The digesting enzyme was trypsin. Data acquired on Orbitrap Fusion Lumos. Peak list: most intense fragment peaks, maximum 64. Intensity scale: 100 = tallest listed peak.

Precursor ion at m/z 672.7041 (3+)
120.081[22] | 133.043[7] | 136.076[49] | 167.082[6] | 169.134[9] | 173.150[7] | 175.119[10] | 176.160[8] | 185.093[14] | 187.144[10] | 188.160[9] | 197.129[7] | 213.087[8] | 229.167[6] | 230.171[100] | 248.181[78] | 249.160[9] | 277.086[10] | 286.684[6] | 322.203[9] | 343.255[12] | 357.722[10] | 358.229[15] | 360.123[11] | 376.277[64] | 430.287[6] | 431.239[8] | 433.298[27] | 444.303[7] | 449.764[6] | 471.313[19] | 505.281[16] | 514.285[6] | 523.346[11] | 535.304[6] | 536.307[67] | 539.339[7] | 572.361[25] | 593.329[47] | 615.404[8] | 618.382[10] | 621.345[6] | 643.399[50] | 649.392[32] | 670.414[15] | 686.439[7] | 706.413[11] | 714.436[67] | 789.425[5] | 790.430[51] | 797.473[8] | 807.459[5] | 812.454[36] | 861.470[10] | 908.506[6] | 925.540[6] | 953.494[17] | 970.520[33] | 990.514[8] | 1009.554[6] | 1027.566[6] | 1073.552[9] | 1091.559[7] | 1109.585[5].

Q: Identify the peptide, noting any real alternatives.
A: [+229.1629]-ITQAAM[+15.9949]ETIYLC[+57.0215]K[+229.1629], 99%

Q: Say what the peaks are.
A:
imm. C(cam): 133.043
imm. Y: 136.076
tag ion: 230.171
internal M[+15.9949]E: 277.086
b1: 343.255
y1: 376.277
b2: 444.303
y6-NH3^2+: 505.281
y2: 536.307
b3: 572.361
a4: 615.404
b4: 643.399
y3: 649.392
a5: 686.439
b5: 714.436
b6-CH4SO: 797.473
y4: 812.454
b6: 861.470
y5-NH3: 908.506
y5: 925.540
b7: 990.514
y6-NH3: 1009.554
b8-CH4SO: 1027.566
b8-H2O: 1073.552
b8: 1091.559

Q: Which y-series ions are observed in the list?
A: y1, y2, y3, y4 and y5.

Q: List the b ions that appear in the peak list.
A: b1, b2, b3, b4, b5, b6, b7 and b8.

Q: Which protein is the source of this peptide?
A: Protein RUFY3 (Rufy3, Q9D394), residues 18 to 30 (other genes whose proteins hold it: 1).